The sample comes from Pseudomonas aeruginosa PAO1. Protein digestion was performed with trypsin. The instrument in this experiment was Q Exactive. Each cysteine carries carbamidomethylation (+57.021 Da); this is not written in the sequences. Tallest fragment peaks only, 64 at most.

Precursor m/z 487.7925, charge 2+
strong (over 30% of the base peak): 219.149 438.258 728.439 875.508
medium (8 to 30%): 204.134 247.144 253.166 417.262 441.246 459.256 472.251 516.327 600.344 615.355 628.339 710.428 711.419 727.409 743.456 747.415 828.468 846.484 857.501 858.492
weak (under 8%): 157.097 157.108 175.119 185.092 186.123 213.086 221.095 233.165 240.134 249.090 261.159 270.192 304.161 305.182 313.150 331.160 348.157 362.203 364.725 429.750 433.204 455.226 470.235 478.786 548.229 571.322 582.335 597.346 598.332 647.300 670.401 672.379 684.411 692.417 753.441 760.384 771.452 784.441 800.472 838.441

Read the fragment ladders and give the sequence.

Neutral precursor mass: 973.570 Da, from m/z 487.7925 at charge 2+.

The y-ion series, read from the C-terminus, with a start of 19.018 (water plus a proton):
y2 204.134: +185.116 = tentatively G + K, order unknown
y3 305.182: +101.048 = T
y4 362.203: +57.021 = G
y5 459.256: +97.053 = P
y6 615.355: +156.099 = R
y7 728.439: +113.084 = L/I
y8 875.508: +147.069 = F
MH+ - last y ion: 99.07 = V

The b series is read from the N-terminus and starts from a proton (1.007):
b2 247.144: +246.137 = tentatively F + V, order unknown
b4 516.327: +269.183 = tentatively L/I + R, order unknown
b6 670.401: +154.074 = tentatively G + P, order unknown
b7 771.452: +101.051 = T
b8 828.468: +57.016 = G
Step from the final b ion to the whole peptide (MH+ - H2O): 128.10 = K

Record: peptide VFLRPGTGK, matched; mass 973.571 Da, calculated. Telling L from I takes more than these masses.

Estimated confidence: 99%
What each peak is:
186.123  y2-H2O
204.134  y2
219.149  a2
233.165  internal-FL-CO
247.144  b2
261.159  internal-FL
270.192  internal-LR
305.182  y3
313.150  internal-PGTG
362.203  y4
364.725  y7++
417.262  internal-FLR
438.258  y8++
441.246  y5-H2O
459.256  y5
478.786  parent-H2O++
516.327  b4
597.346  y6-H2O
598.332  y6-NH3
615.355  y6
670.401  b6
710.428  y7-H2O
711.419  y7-NH3
728.439  y7
743.456  a7
753.441  b7-H2O
771.452  b7
800.472  a8
828.468  b8
857.501  y8-H2O
875.508  y8